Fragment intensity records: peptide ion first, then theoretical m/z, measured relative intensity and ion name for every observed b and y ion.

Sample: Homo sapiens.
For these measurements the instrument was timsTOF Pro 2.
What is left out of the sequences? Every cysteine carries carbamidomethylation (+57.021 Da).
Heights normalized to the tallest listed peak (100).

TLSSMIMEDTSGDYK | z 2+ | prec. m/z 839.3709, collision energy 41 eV
215.139 : 16 b2
302.171 : 25 b3
310.176 : 18 y2
389.203 : 22 b4
425.203 : 12 y3
482.225 : 28 y4
520.244 : 40 b5
569.257 : 23 y5
633.328 : 37 b6
670.304 : 29 y6
764.368 : 23 b7
785.331 : 43 y7
893.411 : 16 b8
914.374 : 50 y8
1008.438 : 3 b9
1045.414 : 100 y9
1109.485 : 12 b10
1158.498 : 41 y10
1289.539 : 9 y11
1368.566 : 8 b13
1376.571 : 18 y12
1463.603 : 17 y13
1531.629 : 11 b14
1576.687 : 8 y14

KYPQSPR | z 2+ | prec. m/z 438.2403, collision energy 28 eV
292.166 : 51 b2
359.204 : 55 y3
487.262 : 100 y4
584.315 : 85 y5
747.378 : 56 y6

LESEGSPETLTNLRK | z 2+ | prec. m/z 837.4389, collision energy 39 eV
243.134 : 100 b2
603.262 : 51 b6
829.357 : 45 b8
845.520 : 43 y7
930.405 : 42 b9
1071.616 : 19 y9
1215.669 : 24 y11
1431.744 : 36 y13

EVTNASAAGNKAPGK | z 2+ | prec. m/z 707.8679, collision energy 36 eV
301.187 : 96 y3
372.224 : 48 y4
515.246 : 100 b5
671.383 : 58 y7
971.527 : 61 y11
1114.549 : 36 b12